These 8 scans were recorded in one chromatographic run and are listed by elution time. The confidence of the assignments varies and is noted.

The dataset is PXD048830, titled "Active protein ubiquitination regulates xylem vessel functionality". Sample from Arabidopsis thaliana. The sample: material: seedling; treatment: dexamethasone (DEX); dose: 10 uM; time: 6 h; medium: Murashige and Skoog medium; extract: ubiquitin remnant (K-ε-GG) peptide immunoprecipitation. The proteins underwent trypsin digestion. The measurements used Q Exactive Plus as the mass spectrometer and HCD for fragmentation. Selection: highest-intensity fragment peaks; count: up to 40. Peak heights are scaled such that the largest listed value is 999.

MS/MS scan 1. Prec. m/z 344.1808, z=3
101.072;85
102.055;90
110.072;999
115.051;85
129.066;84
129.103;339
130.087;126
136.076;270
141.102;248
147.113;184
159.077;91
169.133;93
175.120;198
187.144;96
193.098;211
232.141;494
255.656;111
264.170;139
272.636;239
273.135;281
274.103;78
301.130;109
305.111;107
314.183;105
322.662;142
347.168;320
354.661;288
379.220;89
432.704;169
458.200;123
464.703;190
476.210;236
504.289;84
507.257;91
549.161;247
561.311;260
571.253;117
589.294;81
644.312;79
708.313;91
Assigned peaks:
159.077  b2
175.120  y1
274.103  b3
379.220  y6 2+
561.311  y4
Best hit: TGDPVSGK[GG]R
Confidence: 0.90

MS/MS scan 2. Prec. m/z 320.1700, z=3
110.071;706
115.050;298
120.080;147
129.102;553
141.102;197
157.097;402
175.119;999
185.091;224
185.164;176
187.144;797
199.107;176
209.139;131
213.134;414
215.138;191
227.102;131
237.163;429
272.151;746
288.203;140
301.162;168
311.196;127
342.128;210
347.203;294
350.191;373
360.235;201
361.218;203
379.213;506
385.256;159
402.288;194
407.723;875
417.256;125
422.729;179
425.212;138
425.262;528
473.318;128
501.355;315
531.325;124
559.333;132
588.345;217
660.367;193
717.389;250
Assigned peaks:
157.097  a2
175.119  y1
185.091  b2
417.256  y2
Best hit: SPEDLK[GG]R
Confidence: 0.60

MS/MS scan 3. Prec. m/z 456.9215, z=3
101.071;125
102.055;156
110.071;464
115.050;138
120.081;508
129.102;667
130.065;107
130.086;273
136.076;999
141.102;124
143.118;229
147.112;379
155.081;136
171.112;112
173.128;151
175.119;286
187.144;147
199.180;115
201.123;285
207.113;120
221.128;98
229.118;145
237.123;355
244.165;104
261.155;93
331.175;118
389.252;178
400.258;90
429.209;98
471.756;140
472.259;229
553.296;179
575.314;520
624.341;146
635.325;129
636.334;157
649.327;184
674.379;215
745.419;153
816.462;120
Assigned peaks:
102.055  immonium E
129.102  y1-H2O
130.086  y1-NH3
147.112  y1
201.123  a2
229.118  b2
389.252  y2
429.209  int(GEK[GG])
553.296  b6
575.314  y4
624.341  b7
674.379  y5
745.419  y6
816.462  y7
Best hit: VEGPVAAAVGEK[GG]K
Confidence: 0.99

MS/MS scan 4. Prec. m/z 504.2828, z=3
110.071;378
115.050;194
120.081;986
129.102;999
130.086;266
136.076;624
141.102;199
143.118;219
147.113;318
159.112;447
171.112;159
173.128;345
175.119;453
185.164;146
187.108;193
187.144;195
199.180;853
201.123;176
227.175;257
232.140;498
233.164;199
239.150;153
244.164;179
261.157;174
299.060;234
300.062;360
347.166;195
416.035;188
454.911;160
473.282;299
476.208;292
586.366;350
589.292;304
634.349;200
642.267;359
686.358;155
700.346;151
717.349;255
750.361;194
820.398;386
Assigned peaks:
175.119  y1
473.282  y4
586.366  y5
634.349  y10 2+
Best hit: KDPNDLK[GG]LNAIR
Confidence: 0.85

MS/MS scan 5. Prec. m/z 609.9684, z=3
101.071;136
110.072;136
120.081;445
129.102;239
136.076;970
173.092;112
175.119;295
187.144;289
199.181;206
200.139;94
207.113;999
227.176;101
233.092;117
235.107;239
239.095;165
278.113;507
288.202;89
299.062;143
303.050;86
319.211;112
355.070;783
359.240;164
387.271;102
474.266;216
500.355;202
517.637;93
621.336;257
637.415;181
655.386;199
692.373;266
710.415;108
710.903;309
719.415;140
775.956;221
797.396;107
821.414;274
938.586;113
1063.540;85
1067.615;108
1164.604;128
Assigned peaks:
101.071  immonium Q
120.081  immonium F
175.119  y1
207.113  a2
235.107  b2
359.240  y3
474.266  y4
621.336  y5
692.373  y6
797.396  y13 2+
821.414  y7
1164.604  y9
Best hit: SFTAEQTK[GG]EAFDIAR
Confidence: 0.99

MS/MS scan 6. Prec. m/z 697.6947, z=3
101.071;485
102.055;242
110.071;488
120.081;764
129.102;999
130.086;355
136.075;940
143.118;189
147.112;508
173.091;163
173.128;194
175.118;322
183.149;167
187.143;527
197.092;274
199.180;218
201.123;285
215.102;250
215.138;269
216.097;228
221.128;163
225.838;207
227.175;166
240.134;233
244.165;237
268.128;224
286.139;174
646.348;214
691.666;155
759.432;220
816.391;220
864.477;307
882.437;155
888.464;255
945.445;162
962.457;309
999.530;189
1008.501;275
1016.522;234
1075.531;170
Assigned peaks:
101.071  immonium Q
102.055  immonium E
120.081  immonium F
129.102  y1-H2O
130.086  y1-NH3
147.112  y1
646.348  y4
759.432  y5
816.391  b7-H2O
888.464  y6
945.445  b8-NH3
962.457  b8
999.530  y7-NH3
1016.522  y7
1075.531  b9
Best hit: KLDDFQSQLQELQK[GG]EK
Confidence: 0.85

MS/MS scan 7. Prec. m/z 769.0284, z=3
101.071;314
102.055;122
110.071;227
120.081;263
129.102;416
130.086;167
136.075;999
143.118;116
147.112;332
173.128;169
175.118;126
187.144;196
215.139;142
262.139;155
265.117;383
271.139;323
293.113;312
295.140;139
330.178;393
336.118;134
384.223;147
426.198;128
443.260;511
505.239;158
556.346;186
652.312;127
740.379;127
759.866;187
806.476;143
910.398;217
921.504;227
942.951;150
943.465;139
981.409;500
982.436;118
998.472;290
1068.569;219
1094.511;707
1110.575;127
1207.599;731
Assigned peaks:
101.071  immonium Q
102.055  immonium E
120.081  immonium F
129.102  y1-H2O
130.086  y1-NH3
136.075  immonium Y
147.112  y1
265.117  a2
293.113  b2
505.239  int(K[GG]FD)
806.476  y7
921.504  y8
942.951  y17 2+
998.472  y18-NH3 2+
1068.569  y9
Best hit: YEQGSSDGGNK[GG]FDGLNLYVK
Confidence: 0.90

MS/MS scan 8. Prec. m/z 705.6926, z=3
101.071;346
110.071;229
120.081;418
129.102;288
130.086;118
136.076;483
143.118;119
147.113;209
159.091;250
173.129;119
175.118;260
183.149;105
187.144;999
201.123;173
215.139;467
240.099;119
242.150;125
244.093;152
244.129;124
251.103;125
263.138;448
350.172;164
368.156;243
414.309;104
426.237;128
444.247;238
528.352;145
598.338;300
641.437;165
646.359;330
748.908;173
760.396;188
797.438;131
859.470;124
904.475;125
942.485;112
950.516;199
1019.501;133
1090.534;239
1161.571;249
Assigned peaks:
101.071  immonium Q
129.102  y1-H2O
130.086  y1-NH3
147.113  y1
201.123  y2-NH3
240.099  b2-H2O
368.156  b3-H2O
904.475  y7
1019.501  y8
1090.534  y9
1161.571  y10
Best hit: EQQVIDQLAADSEDLK[GG]AK
Confidence: 0.90